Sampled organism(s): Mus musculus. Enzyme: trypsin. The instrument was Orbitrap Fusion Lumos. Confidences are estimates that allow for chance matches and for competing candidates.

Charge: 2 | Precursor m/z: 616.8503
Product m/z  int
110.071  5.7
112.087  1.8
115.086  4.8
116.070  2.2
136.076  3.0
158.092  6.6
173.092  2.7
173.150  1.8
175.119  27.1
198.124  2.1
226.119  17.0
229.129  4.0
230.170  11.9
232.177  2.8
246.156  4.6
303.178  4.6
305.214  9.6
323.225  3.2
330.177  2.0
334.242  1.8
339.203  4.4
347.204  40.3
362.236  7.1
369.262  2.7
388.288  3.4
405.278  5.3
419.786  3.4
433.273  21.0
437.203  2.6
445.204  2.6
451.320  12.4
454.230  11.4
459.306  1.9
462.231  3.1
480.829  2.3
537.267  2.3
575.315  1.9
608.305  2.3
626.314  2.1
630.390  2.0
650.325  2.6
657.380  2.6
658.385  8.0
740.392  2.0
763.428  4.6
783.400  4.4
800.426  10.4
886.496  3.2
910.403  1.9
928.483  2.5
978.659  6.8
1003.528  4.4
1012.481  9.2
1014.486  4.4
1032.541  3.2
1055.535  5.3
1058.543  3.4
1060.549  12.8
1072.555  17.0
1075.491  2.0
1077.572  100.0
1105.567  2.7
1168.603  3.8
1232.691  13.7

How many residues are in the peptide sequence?
Its length is 9 residues.

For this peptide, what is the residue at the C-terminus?
It is arginine (R).

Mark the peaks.
175.119: y1 +R
246.156: y2 +A
347.204: y3 +T
462.231: y4 +D
575.315: y5 +L
800.426: y7 +PQ
362.236: b1 +[+304.2071]-G
433.273: b2 +A
658.385: b4 +PQ
886.496: b6 +LD
158.092: y1-NH3
229.129: y2-NH3
330.177: y3-NH3
445.204: y4-NH3
783.400: y7-NH3
334.242: a1
405.278: a2
630.390: a4
1232.691: prec
339.203: internal-PQL
454.230: internal-PQLD
626.314: internal-PQLDTA
112.087: R-NH3 immonium
305.214: tag ion

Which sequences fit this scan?
[+304.2071]-GAPQLDTAR
ID confidence: confident

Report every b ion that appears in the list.
b1, b2, b4 and b6.

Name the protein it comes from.
Fibulin-2 (Fbln2, P37889), residues 639 to 647.

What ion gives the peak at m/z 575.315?
The signal at m/z 575.315 is annotated y5: the last 5 residues (LDTAR), charge 1+.

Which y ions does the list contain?
y1, y2, y3, y4, y5 and y7.